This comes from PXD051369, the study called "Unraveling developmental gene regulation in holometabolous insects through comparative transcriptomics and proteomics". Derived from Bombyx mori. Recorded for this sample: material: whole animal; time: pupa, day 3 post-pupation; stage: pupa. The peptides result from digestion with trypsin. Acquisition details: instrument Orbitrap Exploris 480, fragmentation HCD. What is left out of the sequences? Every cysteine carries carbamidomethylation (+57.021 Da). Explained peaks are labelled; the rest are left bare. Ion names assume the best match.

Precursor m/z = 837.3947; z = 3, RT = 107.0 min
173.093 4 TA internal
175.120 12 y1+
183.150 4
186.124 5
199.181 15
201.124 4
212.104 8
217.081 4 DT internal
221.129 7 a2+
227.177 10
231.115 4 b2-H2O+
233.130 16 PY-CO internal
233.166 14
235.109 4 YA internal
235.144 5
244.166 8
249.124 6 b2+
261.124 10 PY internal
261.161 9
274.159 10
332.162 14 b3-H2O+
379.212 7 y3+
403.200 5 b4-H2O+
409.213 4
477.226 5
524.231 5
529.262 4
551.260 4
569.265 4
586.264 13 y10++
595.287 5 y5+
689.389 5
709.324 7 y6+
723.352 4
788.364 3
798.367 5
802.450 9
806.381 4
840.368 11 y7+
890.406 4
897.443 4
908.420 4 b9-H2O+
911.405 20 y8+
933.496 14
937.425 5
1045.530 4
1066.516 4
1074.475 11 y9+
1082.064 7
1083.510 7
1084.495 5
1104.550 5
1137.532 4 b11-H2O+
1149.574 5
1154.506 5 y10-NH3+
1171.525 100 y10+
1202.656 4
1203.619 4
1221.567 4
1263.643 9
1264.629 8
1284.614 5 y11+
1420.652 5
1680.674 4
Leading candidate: FTTAFADTAQTAIPYAMNSEFGR, highly likely, 90%
Mods: none | Molecular formula: C112H164N28O36S | Calculated mass: 2509.1584 Da | Precursor error: +1.6 ppm | Cleavages seen: 10 of 22 | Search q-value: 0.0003 | From protein: Synaptobrevin (733071, Q157R9) | Species: Bombyx mori | Observed mass: 2509.162 Da